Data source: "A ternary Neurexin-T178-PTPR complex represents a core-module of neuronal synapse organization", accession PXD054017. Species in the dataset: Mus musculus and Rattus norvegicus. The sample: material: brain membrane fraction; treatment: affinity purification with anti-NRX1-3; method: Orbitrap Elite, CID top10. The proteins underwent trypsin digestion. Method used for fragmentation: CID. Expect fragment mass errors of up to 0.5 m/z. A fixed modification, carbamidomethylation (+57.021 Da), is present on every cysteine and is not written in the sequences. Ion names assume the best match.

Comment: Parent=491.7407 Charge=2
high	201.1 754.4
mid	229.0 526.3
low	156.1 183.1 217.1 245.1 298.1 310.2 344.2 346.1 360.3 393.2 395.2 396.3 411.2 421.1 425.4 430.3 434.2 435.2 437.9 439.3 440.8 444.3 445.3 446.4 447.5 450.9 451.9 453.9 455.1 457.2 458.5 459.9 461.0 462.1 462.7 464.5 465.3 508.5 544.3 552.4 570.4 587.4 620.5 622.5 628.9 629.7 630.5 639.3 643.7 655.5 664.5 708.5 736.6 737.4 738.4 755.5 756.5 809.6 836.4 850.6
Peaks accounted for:
754.4 → y6
201.1 → a2
229.0 → b2
526.3 → y4
737.4 → y6-NH3
639.3 → y5
310.2 → y2
738.4 → y6-NH3 M+1
755.5 → y6 M+1
344.2 → b3
434.2 → y7^2+
421.1 → y3-H2O
Sequence: DIS[Formyl]LSEYK
Est. probability: 90%
PTMs: formylation on S3; Calculated mass: 981.4655 Da; Precursor error: +1.4 ppm; Share of listed intensity explained: 66%; Bond coverage: 5 of 7; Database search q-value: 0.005; Neutral mass: 981.467 Da; Residues the ladder does not order: S5-E6, Y7-K8